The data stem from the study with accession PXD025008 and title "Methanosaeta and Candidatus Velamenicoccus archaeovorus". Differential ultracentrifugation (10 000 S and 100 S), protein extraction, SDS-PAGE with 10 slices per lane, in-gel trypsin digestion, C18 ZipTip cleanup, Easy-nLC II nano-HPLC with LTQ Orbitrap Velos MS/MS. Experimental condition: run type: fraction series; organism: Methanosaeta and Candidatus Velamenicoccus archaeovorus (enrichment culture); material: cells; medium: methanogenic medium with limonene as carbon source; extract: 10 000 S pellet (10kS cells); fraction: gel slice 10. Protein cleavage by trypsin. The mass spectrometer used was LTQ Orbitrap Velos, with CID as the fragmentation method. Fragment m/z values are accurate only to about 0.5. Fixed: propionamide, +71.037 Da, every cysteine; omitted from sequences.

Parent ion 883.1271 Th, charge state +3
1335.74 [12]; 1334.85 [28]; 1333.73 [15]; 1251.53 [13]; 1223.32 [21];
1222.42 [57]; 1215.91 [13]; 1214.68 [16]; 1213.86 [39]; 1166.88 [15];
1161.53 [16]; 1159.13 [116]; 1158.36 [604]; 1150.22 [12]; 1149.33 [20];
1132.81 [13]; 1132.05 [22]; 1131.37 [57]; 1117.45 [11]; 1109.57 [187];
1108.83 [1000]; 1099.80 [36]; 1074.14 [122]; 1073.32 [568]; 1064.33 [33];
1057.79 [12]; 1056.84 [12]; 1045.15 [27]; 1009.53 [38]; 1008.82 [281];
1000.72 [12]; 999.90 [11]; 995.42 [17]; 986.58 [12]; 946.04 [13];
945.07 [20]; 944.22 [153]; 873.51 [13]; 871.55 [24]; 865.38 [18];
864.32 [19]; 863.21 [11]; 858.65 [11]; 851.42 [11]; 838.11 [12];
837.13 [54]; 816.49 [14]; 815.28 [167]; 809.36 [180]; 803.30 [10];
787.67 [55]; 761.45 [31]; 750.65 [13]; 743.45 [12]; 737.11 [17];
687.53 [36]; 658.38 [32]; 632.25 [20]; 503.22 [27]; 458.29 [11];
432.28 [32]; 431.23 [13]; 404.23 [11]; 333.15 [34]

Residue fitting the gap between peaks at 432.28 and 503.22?
Gap 70.94: alanine (A), residue mass 71.04.

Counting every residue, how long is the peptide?
The peptide is 26 residues long.

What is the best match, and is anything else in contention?
#1 GFQVAEEDVVTVMLEDKVGAAAAVAK (0.99)

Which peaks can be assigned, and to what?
[(658.38, "y8"), (687.53, "y14++"), (787.67, "y16++"), (837.13, "y17++"), (944.22, "y19++"), (1008.82, "y20++"), (1073.32, "y21++"), (1108.83, "y22++"), (1158.36, "y23++"), (1222.42, "y24++"), (333.15, "b3"), (432.28, "b4"), (503.22, "b5"), (632.25, "b6"), (761.45, "b7"), (1099.80, "y22-H2O++"), (809.36, "y24-H2O+++"), (815.28, "y24+++ or b15-H2O++")]

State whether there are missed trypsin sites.
Missed sites: 1, after K17.